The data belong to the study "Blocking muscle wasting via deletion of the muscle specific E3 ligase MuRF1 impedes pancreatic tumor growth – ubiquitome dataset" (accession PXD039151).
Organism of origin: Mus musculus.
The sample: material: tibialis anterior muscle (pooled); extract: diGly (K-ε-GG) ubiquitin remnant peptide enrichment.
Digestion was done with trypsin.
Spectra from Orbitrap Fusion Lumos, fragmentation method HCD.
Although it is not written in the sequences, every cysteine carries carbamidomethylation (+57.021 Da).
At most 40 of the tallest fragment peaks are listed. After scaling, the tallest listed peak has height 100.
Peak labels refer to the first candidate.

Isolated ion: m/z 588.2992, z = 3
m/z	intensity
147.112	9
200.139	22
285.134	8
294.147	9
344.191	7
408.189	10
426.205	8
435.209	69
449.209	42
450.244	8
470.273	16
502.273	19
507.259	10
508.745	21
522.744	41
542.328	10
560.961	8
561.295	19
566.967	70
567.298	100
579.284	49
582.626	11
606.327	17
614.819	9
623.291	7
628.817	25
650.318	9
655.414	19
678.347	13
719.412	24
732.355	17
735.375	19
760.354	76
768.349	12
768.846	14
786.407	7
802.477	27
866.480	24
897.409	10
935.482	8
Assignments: 147.112 y1+ +K, 294.147 y2+ +M(+15.99), 408.189 y3+ +N, 507.259 y4+ +V, 606.327 y5+ +V, 719.412 y6+ +L, 866.480 y7+ +F, 502.273 y8++ +H, 623.291 b4+, 760.354 b5+ +H, 897.409 b6+ +H, 449.209 b6++, 522.744 b7++ +F, 579.284 b8++ +L, 628.817 b9++ +V, 678.347 b10++ +V, 735.375 b11++ +N, 344.191 y3-CH4SO+, 542.328 y5-CH4SO+, 655.414 y6-CH4SO+, 802.477 y7-CH4SO+, 470.273 y8-CH4SO++, 732.355 a5+, 566.967 parent-CH4SO+++, 582.626 parent-NH3+++, 285.134 int. HF, 567.298 parent-CH4SO+++ 13C
Match: FREW(+3.99)HHFLVVNM(+15.99)K (good)
Modifications: oxidation to kynurenine on W4 and oxidation on M12
Calculated mass: 1761.8773 Da
Observed mass: 1761.876 Da
Residues the ladder does not order: F1-W4